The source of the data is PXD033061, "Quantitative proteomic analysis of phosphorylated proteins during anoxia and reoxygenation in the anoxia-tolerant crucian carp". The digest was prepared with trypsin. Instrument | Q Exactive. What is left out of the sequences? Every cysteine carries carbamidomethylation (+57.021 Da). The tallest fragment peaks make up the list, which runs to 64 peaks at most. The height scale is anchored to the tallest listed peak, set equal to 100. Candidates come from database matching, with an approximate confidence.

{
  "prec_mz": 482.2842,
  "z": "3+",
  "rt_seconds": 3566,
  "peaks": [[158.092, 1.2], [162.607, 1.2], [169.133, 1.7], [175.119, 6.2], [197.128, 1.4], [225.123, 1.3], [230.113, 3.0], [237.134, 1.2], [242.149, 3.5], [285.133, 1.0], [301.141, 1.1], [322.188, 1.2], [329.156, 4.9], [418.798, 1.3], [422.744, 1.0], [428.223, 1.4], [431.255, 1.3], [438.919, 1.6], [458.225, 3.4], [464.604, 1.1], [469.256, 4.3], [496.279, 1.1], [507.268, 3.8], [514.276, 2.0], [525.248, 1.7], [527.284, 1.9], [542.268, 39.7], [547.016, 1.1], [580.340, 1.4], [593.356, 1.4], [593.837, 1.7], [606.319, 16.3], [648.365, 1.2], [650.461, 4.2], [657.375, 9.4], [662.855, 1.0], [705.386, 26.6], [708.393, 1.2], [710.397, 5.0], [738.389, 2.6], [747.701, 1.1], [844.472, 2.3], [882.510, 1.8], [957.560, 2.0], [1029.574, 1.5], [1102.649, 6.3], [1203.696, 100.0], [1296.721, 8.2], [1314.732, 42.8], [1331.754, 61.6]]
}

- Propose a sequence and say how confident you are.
  IQTQIRVVNAFR (0.99)

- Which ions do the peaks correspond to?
  158.092 is y(1)-NH3; 175.119 is y(1); 225.123 is b(2)-NH3; 230.113 is internal-QT; 242.149 is b(2); 322.188 is y(2); 422.744 is y(7)-NH3²⁺; 431.255 is y(7)²⁺; 507.268 is y(4); 593.837 is y(10)-NH3²⁺; 657.375 is y(11)-H2O²⁺; 844.472 is y(7)-NH3; 957.560 is y(8)-NH3; 1102.649 is y(9); 1203.696 is y(10); 1314.732 is y(11)-NH3; 1331.754 is y(11)
Probably co-isolated: RGDVNPVVHFFR (3+, m/z 481.59): 329.156 is b(3); 428.223 is b(4); 469.256 is y(3); 542.268 is b(5); 606.319 is y(4); 705.386 is y(5); 738.389 is b(7)